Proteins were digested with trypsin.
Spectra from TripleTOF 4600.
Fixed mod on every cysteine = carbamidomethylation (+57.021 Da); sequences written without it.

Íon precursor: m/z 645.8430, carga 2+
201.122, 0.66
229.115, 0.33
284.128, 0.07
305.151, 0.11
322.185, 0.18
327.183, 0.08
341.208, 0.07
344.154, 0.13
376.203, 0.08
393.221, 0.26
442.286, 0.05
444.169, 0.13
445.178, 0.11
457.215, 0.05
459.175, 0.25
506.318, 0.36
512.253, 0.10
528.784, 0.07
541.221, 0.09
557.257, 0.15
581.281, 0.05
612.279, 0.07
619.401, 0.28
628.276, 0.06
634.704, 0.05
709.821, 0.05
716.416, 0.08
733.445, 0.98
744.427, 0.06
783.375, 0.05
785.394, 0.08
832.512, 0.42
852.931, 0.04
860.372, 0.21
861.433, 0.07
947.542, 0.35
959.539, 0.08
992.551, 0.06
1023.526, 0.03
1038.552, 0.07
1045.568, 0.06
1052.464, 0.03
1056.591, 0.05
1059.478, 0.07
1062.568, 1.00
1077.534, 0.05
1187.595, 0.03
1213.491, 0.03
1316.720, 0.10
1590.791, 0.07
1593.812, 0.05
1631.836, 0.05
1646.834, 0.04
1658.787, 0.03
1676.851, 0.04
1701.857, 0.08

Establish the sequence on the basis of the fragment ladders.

In neutral form, the 2+ precursor at m/z 645.8430 has a mass of 1289.671 Da.

Reading from the C-terminal end, the y series starts at water plus a proton (19.018):
y2 322.185: +303.167 = perhaps F + R (order unknown)
y3 393.221: +71.036 = A
y4 506.318: +113.097 = L/I
y5 619.401: +113.083 = L/I
y6 733.445: +114.044 = N
y7 832.512: +99.067 = V
y8 947.542: +115.030 = D
y9 1062.568: +115.026 = D
Mass difference, last y ion to MH+: 228.11 = perhaps D + L/I, or E + V, or M + P (order unknown)

b ladder as read from the N-terminus, with a proton (1.007) as the base:
b2 229.115: +228.108 = perhaps D + L/I, or E + V, or M + P (order unknown)
b3 344.154: +115.039 = D
b4 459.175: +115.021 = D

Sequence with mass gaps: [228.108]DDVNLLA[303.167]. L is written for L/I.

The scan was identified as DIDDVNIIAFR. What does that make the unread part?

- DI: calculated 228.111, observed 228.108
- FR: calculated 303.170, observed 303.167
Peptide mass: 1289.662 Da (calculated).

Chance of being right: 0.99
Peak annotations: 201.122 a2, 229.115 b2, 322.185 y2, 344.154 b3, 376.203 y3-NH3, 393.221 y3, 459.175 b4, 506.318 y4, 619.401 y5, 716.416 y6-NH3, 733.445 y6, 832.512 y7, 947.542 y8, 1062.568 y9